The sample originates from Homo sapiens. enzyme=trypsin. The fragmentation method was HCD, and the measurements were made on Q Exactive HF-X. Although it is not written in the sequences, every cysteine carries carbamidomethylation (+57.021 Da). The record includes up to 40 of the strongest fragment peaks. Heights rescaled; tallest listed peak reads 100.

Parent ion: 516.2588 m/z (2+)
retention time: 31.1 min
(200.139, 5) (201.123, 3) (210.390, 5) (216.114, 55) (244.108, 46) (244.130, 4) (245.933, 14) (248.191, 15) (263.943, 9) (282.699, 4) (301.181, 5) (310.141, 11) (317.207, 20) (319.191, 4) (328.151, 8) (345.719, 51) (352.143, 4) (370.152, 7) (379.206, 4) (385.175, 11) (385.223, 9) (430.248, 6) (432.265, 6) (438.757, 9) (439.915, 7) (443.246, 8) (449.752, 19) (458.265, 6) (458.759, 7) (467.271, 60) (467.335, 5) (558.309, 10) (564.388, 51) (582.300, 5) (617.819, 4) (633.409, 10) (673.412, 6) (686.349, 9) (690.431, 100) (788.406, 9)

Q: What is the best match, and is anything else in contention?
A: GWGS(ph)PGR(+6)PK(+4)
Assignment confidence: 99%
Could also be: none close

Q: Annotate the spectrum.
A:
m/z 248.191: y2
m/z 467.335: y4
m/z 564.388: y5
m/z 282.699: y5^2+
m/z 788.406: y7
m/z 244.108: b2
m/z 633.409: y6-H3PO4
m/z 317.207: y6-H3PO4^2+
m/z 690.431: y7-H3PO4
m/z 345.719: y7-H3PO4^2+
m/z 438.757: y8-H3PO4^2+
m/z 370.152: b4-H3PO4
m/z 686.349: b7-H3PO4
m/z 216.114: a2
m/z 467.271: p-H3PO4^2+

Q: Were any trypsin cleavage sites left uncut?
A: There are none.

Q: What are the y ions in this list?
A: y2, y4, y5 and y7.